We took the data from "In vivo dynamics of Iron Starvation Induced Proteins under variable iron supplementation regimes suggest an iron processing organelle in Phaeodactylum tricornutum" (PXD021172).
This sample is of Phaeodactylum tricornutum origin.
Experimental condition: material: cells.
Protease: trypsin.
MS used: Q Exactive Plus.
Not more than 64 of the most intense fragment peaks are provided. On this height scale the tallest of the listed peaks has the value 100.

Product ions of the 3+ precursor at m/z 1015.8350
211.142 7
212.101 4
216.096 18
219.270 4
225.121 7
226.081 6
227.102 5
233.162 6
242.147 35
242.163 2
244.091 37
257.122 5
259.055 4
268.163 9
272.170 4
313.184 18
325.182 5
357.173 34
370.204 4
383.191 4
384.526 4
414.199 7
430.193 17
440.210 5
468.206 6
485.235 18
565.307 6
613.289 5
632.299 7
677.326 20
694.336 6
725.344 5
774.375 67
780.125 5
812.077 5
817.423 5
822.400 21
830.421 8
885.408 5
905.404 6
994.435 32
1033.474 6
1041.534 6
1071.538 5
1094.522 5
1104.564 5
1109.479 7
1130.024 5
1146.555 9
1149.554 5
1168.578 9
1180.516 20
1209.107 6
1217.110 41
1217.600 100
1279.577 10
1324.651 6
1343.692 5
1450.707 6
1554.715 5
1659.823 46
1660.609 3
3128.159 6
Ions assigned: y4 565.307; y5 +E 694.336; y6 +Q 822.400; y8 +GD 994.435; y9 +D 1109.479; y10 +A 1180.516; y11 +V 1279.577; y13^2 +GL 725.344; y15 +PL 1659.823; y15^2 830.421; y21^2 1168.578; y22^2 +P 1217.110; b2 +NE 244.091; b3 +L 357.173; b4 +G 414.199; b5 +A 485.235; b6 +Q 613.289; y5-17 677.326; b2-18 226.081; b5-17 468.206; a2 216.096; int(PL) 211.142; int(LGA) 242.147; int(GAQ) 257.122; int(PLG) 268.163; int(LGAQ) 370.204; int(DPLG) 383.191
Putative IDs:
1. NELGAQPPLGFFDPLGLVADGDQEKFDR | 0.90
Monoisotopic mass: 3044.4880 Da
Precursor mass error: -1.6 ppm
Share of listed intensity explained: 54%
Backbone bonds with an ion: 15 of 27
Precursor neutral mass: 3044.483 Da
Termini: one end was not made by the enzyme
Residues the ladder does not order: N1-E2, P8-D13, P14-L15, G16-L17, G21-D22, K25-R28